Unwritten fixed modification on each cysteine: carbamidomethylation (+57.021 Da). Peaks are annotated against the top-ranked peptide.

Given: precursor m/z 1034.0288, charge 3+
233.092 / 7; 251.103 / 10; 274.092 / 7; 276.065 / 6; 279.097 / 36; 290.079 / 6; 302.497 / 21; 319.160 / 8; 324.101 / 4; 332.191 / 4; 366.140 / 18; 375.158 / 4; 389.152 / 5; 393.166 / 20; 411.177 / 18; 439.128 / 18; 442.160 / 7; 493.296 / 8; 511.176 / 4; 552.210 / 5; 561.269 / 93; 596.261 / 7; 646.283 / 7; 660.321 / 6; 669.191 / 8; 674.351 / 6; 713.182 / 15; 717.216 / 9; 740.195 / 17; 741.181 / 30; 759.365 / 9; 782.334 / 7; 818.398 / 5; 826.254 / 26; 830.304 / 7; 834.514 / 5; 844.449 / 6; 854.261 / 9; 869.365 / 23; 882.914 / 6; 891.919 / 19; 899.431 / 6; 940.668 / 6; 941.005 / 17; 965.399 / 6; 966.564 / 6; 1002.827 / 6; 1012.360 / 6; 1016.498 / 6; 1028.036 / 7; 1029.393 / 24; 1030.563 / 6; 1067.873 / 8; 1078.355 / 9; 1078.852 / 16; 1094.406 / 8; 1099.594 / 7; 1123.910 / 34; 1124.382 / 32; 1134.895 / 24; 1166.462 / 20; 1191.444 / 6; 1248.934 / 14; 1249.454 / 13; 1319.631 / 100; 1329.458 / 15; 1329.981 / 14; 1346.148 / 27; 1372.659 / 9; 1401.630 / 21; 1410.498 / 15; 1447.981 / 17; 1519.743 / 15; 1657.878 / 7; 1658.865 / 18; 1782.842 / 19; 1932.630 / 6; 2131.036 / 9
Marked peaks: y3 +DGK (319.160), y5 +NY (596.261), y7 +GE (782.334), y8 +S (869.365), y9 +C (1029.393), y10 +H (1166.462), y16++ (1002.827), y18++ +LE (1123.910), y21++ +CD(al)I (1329.981), b2 +YD (279.097), b3 +Y (442.160), b5 +CD(al) (741.181), b6 +I (854.261), y9-NH3 (1012.360), a2 (251.103), a5 (713.182), precursor-H2O+++ (1028.036), int(DYC) (439.128)
Top candidate: YDYCDILECEEECMHCSGENYDGK plus an aluminium ion in place of three protons (+23.958 Da), site not determined
Reliability: low

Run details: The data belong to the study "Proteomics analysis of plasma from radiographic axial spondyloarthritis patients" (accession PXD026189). The biological source of the sample is Homo sapiens. Proteins were digested with trypsin. The data come from Q Exactive HF.